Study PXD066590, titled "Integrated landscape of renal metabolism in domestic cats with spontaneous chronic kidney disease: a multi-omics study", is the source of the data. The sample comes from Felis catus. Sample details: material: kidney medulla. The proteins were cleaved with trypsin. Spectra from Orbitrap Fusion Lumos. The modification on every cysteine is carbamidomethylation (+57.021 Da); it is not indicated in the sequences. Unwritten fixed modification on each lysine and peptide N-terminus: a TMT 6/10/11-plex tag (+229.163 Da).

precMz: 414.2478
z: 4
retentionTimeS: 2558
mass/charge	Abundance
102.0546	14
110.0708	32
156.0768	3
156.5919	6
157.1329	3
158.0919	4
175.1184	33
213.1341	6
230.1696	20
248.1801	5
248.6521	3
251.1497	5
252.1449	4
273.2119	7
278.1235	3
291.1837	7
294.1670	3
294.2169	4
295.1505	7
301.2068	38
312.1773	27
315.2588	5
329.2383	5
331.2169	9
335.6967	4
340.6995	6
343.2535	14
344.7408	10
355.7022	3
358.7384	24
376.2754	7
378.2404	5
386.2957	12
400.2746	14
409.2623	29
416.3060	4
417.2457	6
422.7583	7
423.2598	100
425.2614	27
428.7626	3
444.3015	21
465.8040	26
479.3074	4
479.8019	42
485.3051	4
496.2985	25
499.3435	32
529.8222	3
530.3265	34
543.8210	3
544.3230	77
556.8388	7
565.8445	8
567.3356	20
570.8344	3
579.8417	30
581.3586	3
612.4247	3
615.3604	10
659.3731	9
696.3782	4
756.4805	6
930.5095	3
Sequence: KEELEAALHR
Confidence in the match: confident, 99%
PTMs: only the fixed ones
Molecular formula: C67[13C]8H126N18[15N]2O21
Calculated mass: 1652.9615 Da
Explained intensity: 58%
Cleavages seen: 9 of 9
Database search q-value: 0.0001
Species: Felis catus
Neutral mass: 1652.962 Da
Peak labels:
| m/z | ion |
|---|---|
| 175.12 | y1 |
| 312.18 | y2 |
| 156.59 | y2^2+ |
| 425.26 | y3 |
| 213.13 | y3^2+ |
| 496.30 | y4 |
| 248.65 | y4^2+ |
| 567.34 | y5 |
| 696.38 | y6 |
| 294.22 | b1^2+ |
| 358.74 | b2^2+ |
| 423.26 | b3^2+ |
| 479.80 | b4^2+ |
| 544.32 | b5^2+ |
| 579.84 | b6^2+ |
| 615.36 | b7^2+ |
| 158.09 | y1-17 |
| 294.17 | y2-18 |
| 295.15 | y2-17 |
| 570.83 | b6-18^2+ |
| 251.15 | int LH |
| 102.05 | immonium E |
| 110.07 | immonium H |
| 230.17 | whole tag |